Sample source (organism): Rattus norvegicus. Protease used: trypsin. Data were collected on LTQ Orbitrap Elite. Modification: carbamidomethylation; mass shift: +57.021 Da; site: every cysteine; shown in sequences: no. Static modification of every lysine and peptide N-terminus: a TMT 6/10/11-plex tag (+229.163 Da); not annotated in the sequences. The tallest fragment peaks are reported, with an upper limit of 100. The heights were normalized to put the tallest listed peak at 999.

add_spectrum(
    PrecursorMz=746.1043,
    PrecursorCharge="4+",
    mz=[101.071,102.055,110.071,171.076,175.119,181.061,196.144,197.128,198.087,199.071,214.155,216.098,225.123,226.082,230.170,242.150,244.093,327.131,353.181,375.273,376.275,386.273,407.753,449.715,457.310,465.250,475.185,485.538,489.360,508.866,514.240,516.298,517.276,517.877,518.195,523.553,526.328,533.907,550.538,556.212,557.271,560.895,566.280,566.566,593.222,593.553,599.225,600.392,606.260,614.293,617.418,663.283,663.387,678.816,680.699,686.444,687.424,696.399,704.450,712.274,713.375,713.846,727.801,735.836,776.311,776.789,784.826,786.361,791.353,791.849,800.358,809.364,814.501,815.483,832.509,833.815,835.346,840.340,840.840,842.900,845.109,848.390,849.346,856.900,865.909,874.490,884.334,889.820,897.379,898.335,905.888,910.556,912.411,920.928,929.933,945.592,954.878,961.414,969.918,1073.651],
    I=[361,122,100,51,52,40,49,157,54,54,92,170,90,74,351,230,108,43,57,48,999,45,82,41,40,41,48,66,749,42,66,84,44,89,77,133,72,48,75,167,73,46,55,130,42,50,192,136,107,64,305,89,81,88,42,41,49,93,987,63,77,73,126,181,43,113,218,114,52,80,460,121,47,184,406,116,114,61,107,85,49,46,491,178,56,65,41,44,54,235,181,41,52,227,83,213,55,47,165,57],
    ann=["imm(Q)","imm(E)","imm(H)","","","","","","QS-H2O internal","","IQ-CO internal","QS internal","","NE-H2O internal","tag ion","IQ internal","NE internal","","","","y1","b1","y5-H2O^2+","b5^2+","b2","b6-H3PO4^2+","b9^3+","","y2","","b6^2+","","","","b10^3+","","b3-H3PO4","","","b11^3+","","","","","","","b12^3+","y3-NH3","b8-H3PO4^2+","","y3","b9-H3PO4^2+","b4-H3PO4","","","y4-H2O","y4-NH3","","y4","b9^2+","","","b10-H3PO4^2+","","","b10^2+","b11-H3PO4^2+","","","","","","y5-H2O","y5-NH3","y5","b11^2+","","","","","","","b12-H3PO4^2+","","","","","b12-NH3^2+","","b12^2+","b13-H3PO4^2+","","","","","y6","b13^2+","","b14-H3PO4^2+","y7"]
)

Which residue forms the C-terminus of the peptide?
That is lysine (K).

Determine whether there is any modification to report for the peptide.
Yes. Mods: phosphorylation on S3 and phosphorylation on S7.

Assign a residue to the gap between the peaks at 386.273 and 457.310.
The two peaks differ by 71.037; this matches alanine (A), residue mass 71.037.

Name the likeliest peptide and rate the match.
RAS[Phospho]HHES[Phospho]DNENEIQIQSQLK 0.99